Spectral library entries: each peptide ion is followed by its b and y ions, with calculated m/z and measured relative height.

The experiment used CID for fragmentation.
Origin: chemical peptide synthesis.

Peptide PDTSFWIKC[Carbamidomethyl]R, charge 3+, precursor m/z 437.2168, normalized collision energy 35
168.078   0.2 "y2++"
175.119   1.7 "y1"
213.087   10.7 "b2"
232.126   2.3 "y3++"
288.668   3.0 "y4++"
314.135   3.1 "b3"
335.150   10.2 "y2"
381.708   5.5 "y5++"
401.167   2.1 "b4"
455.242   3.2 "y6++"
463.245   24.0 "y3"
488.250   0.1 "b8++"
498.758   11.5 "y7++"
548.235   4.4 "b5"
549.282   87.9 "y8++"
568.266   1.0 "b9++"
576.329   11.8 "y4"
606.795   100.0 "y9++"
734.314   5.4 "b6"
762.408   2.7 "y5"
847.398   0.5 "b7"
909.476   0.6 "y6"
975.493   0.1 "b8"
996.508   0.3 "y7"

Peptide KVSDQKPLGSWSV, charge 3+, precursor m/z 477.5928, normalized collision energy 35
158.105   0.1 "b3++"
205.118   7.4 "y2"
228.171   2.0 "b2"
279.648   0.5 "b5++"
315.203   0.9 "b3"
343.695   3.8 "b6++"
391.198   2.0 "y3"
392.222   0.8 "b7++"
430.230   6.6 "b4"
448.764   6.4 "b8++"
478.230   0.1 "y4"
501.274   1.8 "y9++"
520.790   5.7 "b10++"
535.251   1.7 "y5"
558.288   4.4 "b5"
613.830   27.1 "b11++"
648.335   47.7 "y6"
651.838   0.8 "y12++"
657.346   100.0 "b12++"
686.383   3.9 "b6"
745.388   2.9 "y7"
783.436   0.1 "b7"
873.483   0.3 "y8"
896.520   0.1 "b8"
1001.541   0.1 "y9"
1040.573   0.1 "b10"

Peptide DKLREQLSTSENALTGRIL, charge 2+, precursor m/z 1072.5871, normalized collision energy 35
357.213   0.2 "b3"
401.287   0.3 "y3"
458.309   0.7 "y4"
493.785   0.2 "y9++"
513.314   0.9 "b4"
536.293   0.1 "b9++"
537.301   0.1 "y10++"
559.356   0.9 "y5"
631.341   0.1 "y12++"
642.357   1.9 "b5"
644.331   0.1 "b11++"
672.440   1.2 "y6"
701.352   0.3 "b12++"
736.871   0.4 "b13++"
743.477   1.6 "y7"
770.416   1.1 "b6"
793.413   0.3 "b14++"
816.434   0.7 "y15++"
843.936   0.6 "b15++"
857.520   8.0 "y8"
872.447   0.3 "b16++"
883.500   1.4 "b7"
894.484   3.5 "y16++"
950.498   16.1 "b17++"
951.026   16.1 "y17++"
970.532   1.0 "b8"
986.563   1.6 "y9"
1007.040   10.8 "b18++"
1015.074   100.0 "y18++"
1073.595   0.2 "y10"
1158.611   0.7 "b10"
1174.643   2.3 "y11"
1261.675   3.7 "y12"
1287.654   6.3 "b11"
1374.759   2.5 "y13"
1401.697   1.1 "b12"
1472.734   1.1 "b13"
1502.817   3.8 "y14"
1585.818   1.7 "b14"
1631.860   3.6 "y15"
1686.866   0.3 "b15"
1743.887   0.5 "b16"
1787.961   0.1 "y16"
1901.045   0.1 "y17"

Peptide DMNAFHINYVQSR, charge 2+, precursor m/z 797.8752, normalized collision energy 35
247.075   1.8 "b2"
262.151   2.8 "y2"
358.645   0.3 "b6++"
361.118   8.9 "b3"
383.696   0.2 "y6++"
390.210   10.0 "y3"
415.187   3.0 "b7++"
432.155   16.3 "b4"
440.238   0.8 "y7++"
472.208   0.7 "b8++"
489.278   13.5 "y4"
508.767   20.4 "y8++"
579.223   8.3 "b5"
582.301   19.5 "y9++"
603.274   0.3 "b10++"
617.820   13.1 "y10++"
652.341   15.1 "y5"
667.303   0.9 "b11++"
674.841   26.4 "y11++"
710.819   0.3 "b12++"
716.282   36.3 "b6"
740.362   71.0 "y12++"
766.384   82.3 "y6"
829.366   30.0 "b7"
879.468   65.8 "y7"
943.409   9.0 "b8"
1016.527   100.0 "y8"
1106.472   11.2 "b9"
1163.596   35.9 "y9"
1205.541   10.6 "b10"
1234.633   6.5 "y10"
1333.599   5.8 "b11"
1348.676   2.2 "y11"
1420.631   1.6 "b12"

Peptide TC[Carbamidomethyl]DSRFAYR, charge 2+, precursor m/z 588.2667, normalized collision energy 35
175.119   4.3 "y1"
262.086   3.3 "b2"
338.182   2.0 "y2"
356.698   0.7 "y5++"
377.113   1.7 "b3"
384.161   0.5 "b6++"
400.214   100.0 "y6++"
409.219   3.5 "y3"
457.728   10.5 "y7++"
464.145   1.4 "b4"
501.211   4.1 "b8++"
537.743   3.6 "y8++"
556.288   30.5 "y4"
620.246   4.0 "b5"
767.314   1.9 "b6"
799.421   1.6 "y6"
838.351   4.9 "b7"
914.448   2.5 "y7"
1001.415   11.3 "b8"

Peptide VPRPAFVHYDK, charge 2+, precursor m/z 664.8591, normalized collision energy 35
261.163   0.7 "b5++"
262.140   6.8 "y2"
331.169   0.6 "y5++"
353.230   4.8 "b3"
384.232   0.6 "b7++"
425.203   21.5 "y3"
440.222   0.7 "y7++"
450.282   0.4 "b4"
452.761   31.5 "b8++"
488.748   1.4 "y8++"
521.319   2.4 "b5"
534.293   24.2 "b9++"
562.262   12.0 "y4"
566.799   9.3 "y9++"
591.806   100.0 "b10++"
615.325   10.7 "y10++"
668.388   3.9 "b6"
767.456   40.2 "b7"
808.399   2.5 "y6"
879.436   0.3 "y7"
904.515   41.1 "b8"
976.489   11.1 "y8"
1067.578   15.8 "b9"
1182.605   7.3 "b10"
1229.643   0.3 "y10"

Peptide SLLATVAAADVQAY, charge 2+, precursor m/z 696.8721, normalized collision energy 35
201.123   0.7 "b2"
253.118   10.8 "y2"
314.207   6.1 "b3"
381.177   15.9 "y3"
385.245   10.0 "b4"
480.245   15.5 "y4"
486.292   14.7 "b5"
585.361   44.2 "b6"
595.272   66.5 "y5"
656.398   46.7 "b7"
666.309   100.0 "y6"
727.435   41.4 "b8"
737.346   57.6 "y7"
798.472   61.3 "b9"
808.384   93.1 "y8"
907.452   28.9 "y9"
913.499   29.9 "b10"
1008.500   18.6 "y10"
1012.567   29.0 "b11"
1079.537   12.8 "y11"
1140.626   26.5 "b12"
1192.621   1.7 "y12"
1211.663   31.8 "b13"

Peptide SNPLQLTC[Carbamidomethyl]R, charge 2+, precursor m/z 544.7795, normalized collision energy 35
175.119   0.4 "y1"
202.082   5.5 "b2"
275.144   0.3 "y4++"
299.135   1.4 "b3"
335.150   4.8 "y2"
339.174   3.5 "y5++"
412.219   6.2 "b4"
436.197   11.9 "y3"
444.242   100.0 "y7++"
501.263   1.8 "y8++"
540.278   0.1 "b5"
549.281   1.0 "y4"
653.362   5.5 "b6"
677.340   12.0 "y5"
754.409   2.8 "b7"
790.424   1.9 "y6"
887.477   25.7 "y7"
914.440   1.2 "b8"